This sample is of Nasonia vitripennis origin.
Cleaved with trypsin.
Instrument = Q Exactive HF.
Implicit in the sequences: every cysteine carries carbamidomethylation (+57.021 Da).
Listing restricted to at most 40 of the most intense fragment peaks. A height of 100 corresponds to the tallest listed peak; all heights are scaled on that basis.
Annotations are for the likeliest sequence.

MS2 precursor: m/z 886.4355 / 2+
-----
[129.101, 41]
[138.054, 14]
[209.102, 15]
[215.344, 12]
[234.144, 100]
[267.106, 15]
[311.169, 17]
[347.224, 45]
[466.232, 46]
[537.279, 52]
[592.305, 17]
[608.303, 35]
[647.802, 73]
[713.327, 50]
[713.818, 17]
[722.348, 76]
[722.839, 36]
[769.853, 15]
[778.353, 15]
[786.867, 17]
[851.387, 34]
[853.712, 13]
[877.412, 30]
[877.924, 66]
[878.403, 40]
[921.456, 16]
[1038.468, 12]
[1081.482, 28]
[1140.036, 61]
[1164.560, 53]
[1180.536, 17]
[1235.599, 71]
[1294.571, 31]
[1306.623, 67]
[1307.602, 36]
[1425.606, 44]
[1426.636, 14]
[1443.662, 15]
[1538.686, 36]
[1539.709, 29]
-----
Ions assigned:
y2+: 234.144
y3+: 347.224
y5+: 592.305
y8+: 921.456
y10+: 1164.560
y11+: 1235.599
y12+: 1306.623
y13+: 1443.662
y14++: 786.867
b4+: 466.232
b5+: 537.279
b6+: 608.303
b7+: 722.348
b8+: 851.387
b10+: 1081.482
b11+: 1180.536
b12+: 1294.571
b12++: 647.802
b13+: 1425.606
b13++: 713.327
b14+: 1538.686
b14++: 769.853
y1-H2O+: 129.101
y13-NH3+: 1426.636
y13-NH3++: 713.818
y14-NH3++: 778.353
b3-H2O+: 311.169
prec-H2O++: 877.412
prec-NH3++: 877.924
int HA: 209.102
int EH: 267.106
Rank 1: AKEHAANETEVNMISK (prob. 99%)
Modifications: none
Calculated monoisotopic mass: 1770.8570 Da
Mass error: -0.3 ppm
Protein: Dipeptidyl peptidase 3 (100117644, A0A7M7H393)
Protein positions: 318-333
Organism: Nasonia vitripennis